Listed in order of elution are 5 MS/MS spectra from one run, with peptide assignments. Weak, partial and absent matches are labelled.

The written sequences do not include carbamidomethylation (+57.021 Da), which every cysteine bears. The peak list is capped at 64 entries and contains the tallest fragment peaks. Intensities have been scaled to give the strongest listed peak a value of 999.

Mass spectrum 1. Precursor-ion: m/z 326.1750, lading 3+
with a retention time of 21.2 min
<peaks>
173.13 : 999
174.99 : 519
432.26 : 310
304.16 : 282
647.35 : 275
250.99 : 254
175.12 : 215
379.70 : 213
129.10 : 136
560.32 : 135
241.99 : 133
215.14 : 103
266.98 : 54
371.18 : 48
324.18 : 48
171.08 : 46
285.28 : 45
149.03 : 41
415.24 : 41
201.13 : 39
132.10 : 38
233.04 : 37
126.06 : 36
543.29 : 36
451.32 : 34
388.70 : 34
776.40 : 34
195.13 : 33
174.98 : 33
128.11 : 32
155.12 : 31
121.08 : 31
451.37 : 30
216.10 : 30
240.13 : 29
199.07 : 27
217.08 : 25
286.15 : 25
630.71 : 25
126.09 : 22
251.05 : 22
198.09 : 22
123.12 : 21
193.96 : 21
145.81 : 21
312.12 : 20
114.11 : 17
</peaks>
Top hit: SLESQKER
Conf.: 99%
Other candidates: none in contention
Mods: none; Calculated monoisotopic mass: 975.4985 Da; Intensity explained: 59%
Peaks accounted for: {"a2": 173.13, "y1": 175.12, "SQ-H2O internal": 198.09, "ES-H2O internal": 199.07, "b2": 201.13, "SQ internal": 216.10, "ES internal": 217.08, "y2-H2O": 286.15, "y2": 304.16, "y5^2+": 324.18, "y6-H2O^2+": 379.70, "y6^2+": 388.70, "y3-NH3": 415.24, "y3": 432.26, "y4-NH3": 543.29, "y4": 560.32, "y5": 647.35, "y6": 776.40}

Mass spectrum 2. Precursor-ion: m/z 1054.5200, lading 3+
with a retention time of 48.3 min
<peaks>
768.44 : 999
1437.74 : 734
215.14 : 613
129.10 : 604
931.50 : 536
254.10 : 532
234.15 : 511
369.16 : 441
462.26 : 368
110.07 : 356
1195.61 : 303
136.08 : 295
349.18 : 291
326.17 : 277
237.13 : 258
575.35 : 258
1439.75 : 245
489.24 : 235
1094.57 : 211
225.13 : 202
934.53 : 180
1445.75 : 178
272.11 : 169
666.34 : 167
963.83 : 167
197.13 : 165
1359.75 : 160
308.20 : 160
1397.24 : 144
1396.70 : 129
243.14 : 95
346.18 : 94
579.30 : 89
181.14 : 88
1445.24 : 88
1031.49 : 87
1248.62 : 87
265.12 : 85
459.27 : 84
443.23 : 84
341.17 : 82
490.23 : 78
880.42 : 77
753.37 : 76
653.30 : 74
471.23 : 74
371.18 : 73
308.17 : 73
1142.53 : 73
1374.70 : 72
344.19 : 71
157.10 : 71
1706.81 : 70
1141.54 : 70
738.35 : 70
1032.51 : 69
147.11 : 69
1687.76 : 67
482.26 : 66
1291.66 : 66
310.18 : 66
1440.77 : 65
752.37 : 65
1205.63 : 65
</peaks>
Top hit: CKPPLSSPILELHSEDTLQMDGHILDSK selected as M+1
Conf.: 30%
Other candidates: CKPPLSSPILELHSEDTLQ(deam)MDGHILDSK (30%)
The 1 Da shift has two readings: isotope or deamidation.
Peaks accounted for for the first candidate: {"immonium H": 110.07, "y1-H2O": 129.10, "y1": 147.11, "y2": 234.15, "b2-NH3": 272.11, "PPL internal": 308.20, "y3": 349.18, "b3-NH3": 369.16, "y4": 462.26, "b9-NH3^2+": 482.26, "y5": 575.35, "b5-NH3": 579.30, "b6-NH3": 666.34, "b7-NH3": 753.37, "b11-NH3": 1205.63}

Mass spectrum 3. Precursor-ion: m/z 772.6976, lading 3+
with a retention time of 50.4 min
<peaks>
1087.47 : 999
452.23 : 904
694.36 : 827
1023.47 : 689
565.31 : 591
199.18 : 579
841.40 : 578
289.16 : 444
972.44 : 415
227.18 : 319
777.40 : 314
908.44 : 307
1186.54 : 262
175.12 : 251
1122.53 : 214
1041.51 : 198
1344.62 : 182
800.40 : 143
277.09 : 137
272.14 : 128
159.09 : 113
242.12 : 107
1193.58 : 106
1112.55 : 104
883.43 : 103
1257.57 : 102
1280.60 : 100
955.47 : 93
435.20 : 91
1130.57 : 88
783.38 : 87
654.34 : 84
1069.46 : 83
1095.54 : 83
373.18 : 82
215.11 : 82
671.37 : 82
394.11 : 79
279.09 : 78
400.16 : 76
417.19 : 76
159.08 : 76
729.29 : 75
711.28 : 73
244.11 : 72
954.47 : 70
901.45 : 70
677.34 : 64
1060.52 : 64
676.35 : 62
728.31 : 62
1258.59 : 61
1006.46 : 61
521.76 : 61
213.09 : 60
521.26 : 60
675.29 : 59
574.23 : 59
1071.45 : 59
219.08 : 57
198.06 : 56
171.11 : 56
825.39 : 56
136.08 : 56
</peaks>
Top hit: LLSNGWETASAVDMM(ox)ELYNR
Conf.: 95%
Other candidates: none in contention
Mods: oxidation on M15; Calculated monoisotopic mass: 2315.0562 Da; Intensity explained: 84%
Peaks accounted for: {"immonium Y": 136.08, "AS internal": 159.08, "immonium W": 159.09, "AV internal": 171.11, "y1": 175.12, "a2": 199.18, "VD internal": 215.11, "b2": 227.18, "GW internal": 244.11, "y2-NH3": 272.14, "M(ox)E internal": 277.09, "MM(ox) internal": 279.09, "y2": 289.16, "SAVD internal": 373.18, "DMM(ox) internal": 394.11, "y3-NH3": 435.20, "y3": 452.23, "y4": 565.31, "b6-NH3": 654.34, "y5-H2O": 676.35, "y5": 694.36, "y6-CH4SO": 777.40, "b7": 800.40, "y6": 841.40, "b8-H2O": 883.43, "b8": 901.45, "y7-CH4SO": 908.44, "y7": 972.44, "y8-CH4SO": 1023.47, "b10-H2O": 1041.51, "y8-H2O": 1069.46, "y8": 1087.47, "b11-H2O": 1112.55, "y9-CH4SO": 1122.53, "y9": 1186.54, "y10-CH4SO": 1193.58, "y10": 1257.57, "y11-CH4SO": 1280.60}

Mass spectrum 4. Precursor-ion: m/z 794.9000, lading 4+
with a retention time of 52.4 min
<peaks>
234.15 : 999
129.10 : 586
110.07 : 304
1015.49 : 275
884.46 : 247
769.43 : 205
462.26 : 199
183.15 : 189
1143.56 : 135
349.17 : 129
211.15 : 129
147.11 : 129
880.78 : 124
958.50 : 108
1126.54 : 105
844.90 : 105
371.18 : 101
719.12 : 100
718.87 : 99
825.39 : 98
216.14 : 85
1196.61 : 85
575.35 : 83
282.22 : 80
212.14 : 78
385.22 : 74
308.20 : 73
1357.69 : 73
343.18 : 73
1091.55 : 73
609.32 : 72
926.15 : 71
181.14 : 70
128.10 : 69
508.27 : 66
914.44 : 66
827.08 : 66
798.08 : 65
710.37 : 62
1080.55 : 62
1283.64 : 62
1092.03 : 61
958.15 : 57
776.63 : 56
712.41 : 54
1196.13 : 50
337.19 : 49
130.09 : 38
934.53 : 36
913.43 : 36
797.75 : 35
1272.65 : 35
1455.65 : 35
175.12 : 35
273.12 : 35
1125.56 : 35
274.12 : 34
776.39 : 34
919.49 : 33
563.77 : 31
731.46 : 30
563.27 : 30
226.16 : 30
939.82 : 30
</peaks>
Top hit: CKP(ox)PLSSPILELHSEDTLQMDGHILDSK
Conf.: 35%
Other candidates: CKPP(ox)LSSPILELHSEDTLQMDGHILDSK (35%); CKPPLSSP(ox)ILELHSEDTLQMDGHILDSK (15%)
The doubt is over which residue is modified.
Peaks accounted for for the first candidate: {"immonium H": 110.07, "y1-H2O": 129.10, "y1-NH3": 130.09, "y1": 147.11, "PL-CO internal": 183.15, "PL internal": 211.15, "y2-H2O": 216.14, "y2": 234.15, "y3": 349.17, "y7^2+": 385.22, "y4": 462.26, "y10-H2O^2+": 563.27, "y10-NH3^2+": 563.77, "y5": 575.35, "y6": 712.41, "y7": 769.43, "y21^3+": 797.75, "y21^3+ isotope": 798.08, "y15^2+": 844.90, "y8": 884.46, "y16^2+": 913.43, "y9": 1015.49, "y10-H2O": 1125.56, "y10-NH3": 1126.54, "y10": 1143.56, "y21^2+": 1196.13, "y12": 1357.69}

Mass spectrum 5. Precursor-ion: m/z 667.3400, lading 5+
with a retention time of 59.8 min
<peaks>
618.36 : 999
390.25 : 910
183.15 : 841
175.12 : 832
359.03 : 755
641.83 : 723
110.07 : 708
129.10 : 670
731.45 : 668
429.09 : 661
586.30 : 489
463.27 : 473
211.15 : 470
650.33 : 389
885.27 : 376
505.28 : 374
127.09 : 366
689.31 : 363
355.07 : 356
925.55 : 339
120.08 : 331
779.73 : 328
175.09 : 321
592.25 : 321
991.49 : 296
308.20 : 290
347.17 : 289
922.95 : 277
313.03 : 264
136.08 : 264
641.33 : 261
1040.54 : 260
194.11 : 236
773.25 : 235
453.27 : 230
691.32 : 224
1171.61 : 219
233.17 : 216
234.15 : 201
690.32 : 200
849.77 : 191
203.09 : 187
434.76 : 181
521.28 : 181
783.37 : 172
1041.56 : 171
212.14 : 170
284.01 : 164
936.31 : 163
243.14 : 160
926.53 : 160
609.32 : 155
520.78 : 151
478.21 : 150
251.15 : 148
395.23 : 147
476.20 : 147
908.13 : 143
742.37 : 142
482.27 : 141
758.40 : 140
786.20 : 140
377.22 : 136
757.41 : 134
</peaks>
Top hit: CKPPLSSP(ox)ILELHSEDTLQMDGHILDSKR
Conf.: 30%
Other candidates: CKP(ox)PLSSPILELHSEDTLQMDGHILDSKR (25%); CKPP(ox)LSSPILELHSEDTLQMDGHILDSKR (25%); CKPPLSSPILELH(ox)SEDTLQMDGHILDSKR (15%)
The doubt is over which residue is modified.
Peaks accounted for for the first candidate: {"immonium H": 110.07, "y1": 175.12, "PL-CO internal": 183.15, "PL internal": 211.15, "LE internal": 243.14, "LH internal": 251.15, "PPL internal": 308.20, "y3": 390.25, "PPLS internal": 395.23, "y7^2+": 434.76, "y8^2+": 463.27, "PPLSS internal": 482.27, "y4": 505.28, "y9^2+": 520.78, "y9^2+ isotope": 521.28, "y10^2+": 586.30, "y5": 618.36, "y11-H2O^2+": 641.33, "y11-NH3^2+": 641.83, "y11^2+": 650.33, "y6": 731.45, "y13^2+": 757.41, "y20^3+": 779.73, "y16^2+": 922.95, "y17^2+": 991.49, "y10": 1171.61}

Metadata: Source species: Homo sapiens. Proteins were proteolysed with trypsin. Ions fragmented via HCD.